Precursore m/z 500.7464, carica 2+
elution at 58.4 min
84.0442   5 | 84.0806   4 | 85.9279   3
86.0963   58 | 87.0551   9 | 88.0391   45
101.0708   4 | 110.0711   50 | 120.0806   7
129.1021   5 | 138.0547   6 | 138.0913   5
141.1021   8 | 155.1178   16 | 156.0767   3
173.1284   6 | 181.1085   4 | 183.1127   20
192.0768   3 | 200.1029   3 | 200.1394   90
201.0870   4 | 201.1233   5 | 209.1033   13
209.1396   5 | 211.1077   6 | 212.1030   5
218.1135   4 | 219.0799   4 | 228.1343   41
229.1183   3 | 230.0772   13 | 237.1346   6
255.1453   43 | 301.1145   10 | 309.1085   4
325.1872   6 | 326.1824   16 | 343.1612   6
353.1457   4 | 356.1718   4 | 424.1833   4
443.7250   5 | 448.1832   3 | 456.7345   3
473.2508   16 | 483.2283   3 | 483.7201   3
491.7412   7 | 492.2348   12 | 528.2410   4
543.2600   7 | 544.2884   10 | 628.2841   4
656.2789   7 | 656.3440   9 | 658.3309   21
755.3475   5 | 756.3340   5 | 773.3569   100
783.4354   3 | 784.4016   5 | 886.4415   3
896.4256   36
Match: NLDNAFAHV
Conf.: 99%
Mods: none | Monoisotopic mass: 999.4774 Da | Bond coverage: 7 of 8 | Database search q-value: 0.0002 | Neutral mass: 999.478 Da | Stretches of unproven order: H8-V9
Peak identities:
- y2, 255.1453
- y3, 326.1824
- y4, 473.2508
- y5, 544.2884
- y6, 658.3309
- y7, 773.3569
- y8, 886.4415
- y8++, 443.7250
- b2, 228.1343
- b3, 343.1612
- b5, 528.2410
- y2-H2O, 237.1346
- y7-H2O, 755.3475
- y7-NH3, 756.3340
- b2-NH3, 211.1077
- a1, 87.0551
- a2, 200.1394
- p-H2O++, 491.7412
- p-NH3++, 492.2348
- internal-AH-CO, 181.1085
- internal-LD-CO, 201.1233
- internal-AH, 209.1033
- internal-LD, 229.1183
- internal-DN, 230.0772
- internal-DNA, 301.1145
- internal-FAH, 356.1718
- internal-DNAF, 448.1832
- imm(L/I), 86.0963
- imm(D), 88.0391
- imm(H), 110.0711
- imm(F), 120.0806
Probable second peptide in the scan: AM(+15.99)PNLLQQA/2 at m/z 501.26, with y2 218.1135, b2 219.0799, b5 543.2600, b6 656.3440, y7 783.4354, b7 784.4016

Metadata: Sample source (organism): Homo sapiens. No protease was added before measurement. The measurements used Orbitrap Fusion as the mass spectrometer and HCD for fragmentation.